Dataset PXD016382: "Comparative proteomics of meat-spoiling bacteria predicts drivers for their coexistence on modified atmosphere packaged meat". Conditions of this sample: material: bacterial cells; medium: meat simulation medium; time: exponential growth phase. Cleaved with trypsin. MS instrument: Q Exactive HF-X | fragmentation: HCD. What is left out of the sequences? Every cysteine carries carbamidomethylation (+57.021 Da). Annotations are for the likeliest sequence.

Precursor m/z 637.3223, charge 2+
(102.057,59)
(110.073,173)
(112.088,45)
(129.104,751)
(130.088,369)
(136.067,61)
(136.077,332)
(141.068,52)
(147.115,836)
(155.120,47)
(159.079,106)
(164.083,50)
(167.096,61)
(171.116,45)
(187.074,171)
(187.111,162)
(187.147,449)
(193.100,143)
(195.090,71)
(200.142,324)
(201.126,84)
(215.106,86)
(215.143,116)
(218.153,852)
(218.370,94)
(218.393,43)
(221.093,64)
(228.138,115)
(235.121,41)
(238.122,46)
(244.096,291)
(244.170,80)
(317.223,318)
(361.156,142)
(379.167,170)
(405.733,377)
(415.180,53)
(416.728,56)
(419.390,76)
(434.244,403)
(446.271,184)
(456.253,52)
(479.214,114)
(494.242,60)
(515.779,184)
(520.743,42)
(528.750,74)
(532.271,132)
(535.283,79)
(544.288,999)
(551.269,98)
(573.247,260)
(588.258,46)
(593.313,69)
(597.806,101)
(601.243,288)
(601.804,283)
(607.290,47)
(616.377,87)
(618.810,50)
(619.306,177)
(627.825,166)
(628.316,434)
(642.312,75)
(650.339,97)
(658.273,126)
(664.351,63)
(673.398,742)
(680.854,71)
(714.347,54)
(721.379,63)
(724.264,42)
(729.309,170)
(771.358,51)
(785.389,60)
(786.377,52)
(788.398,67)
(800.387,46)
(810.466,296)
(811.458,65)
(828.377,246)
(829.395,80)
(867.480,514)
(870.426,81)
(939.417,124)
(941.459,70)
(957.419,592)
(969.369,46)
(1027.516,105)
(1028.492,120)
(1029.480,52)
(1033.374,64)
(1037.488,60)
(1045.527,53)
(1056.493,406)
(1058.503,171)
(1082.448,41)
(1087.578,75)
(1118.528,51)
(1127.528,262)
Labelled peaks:
* 147.115 = y1 +K
* 218.153 = y2 +A
* 317.223 = y3 +V
* 446.271 = y4 +E
* 616.377 = y6 +AV
* 673.398 = y7 +G
* 810.466 = y8 +H
* 405.733 = y8²⁺
* 867.480 = y9 +G
* 434.244 = y9²⁺
* 515.779 = y10²⁺ +Y
* 1087.578 = y11 +G
* 544.288 = y11²⁺
* 601.804 = y12²⁺ +D
* 187.074 = b2 +AD
* 244.096 = b3 +G
* 601.243 = b6 +YGH
* 658.273 = b7 +G
* 729.309 = b8 +A
* 828.377 = b9 +V
* 957.419 = b10 +E
* 479.214 = b10²⁺
* 1056.493 = b11 +V
* 528.750 = b11²⁺
* 1127.528 = b12 +A
* 129.104 = y1-H2O
* 130.088 = y1-NH3
* 200.142 = y2-H2O
* 201.126 = y2-NH3
* 535.283 = y11-H2O²⁺
* 939.417 = b10-H2O
* 159.079 = a2
* 573.247 = a6
* 1028.492 = a11
* 628.316 = prec-H2O²⁺
* 167.096 = internal-GH-CO
* 171.116 = internal-AV
* 193.100 = internal-GY-CO
* 195.090 = internal-GH
* 221.093 = internal-GY
* 228.138 = internal-GAV
* 415.180 = internal-GYGH
* 102.057 = imm. E
* 110.073 = imm. H
* 136.077 = imm. Y
Peptide: ADGYGHGAVEVAK
Confidence: 0.99
Calculated mass: 1272.6099 Da; Mass error: +15.8 ppm; Matched intensity: 74%; Cleavages seen: 12 of 12; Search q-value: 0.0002; Protein match: Alanine racemase (CKN69_09010, A0A7Z8CZR9); Position in protein: 41-53; Protein's organism: Carnobacterium divergens; Neutral mass: 1272.630 Da; Stretches of unproven order: none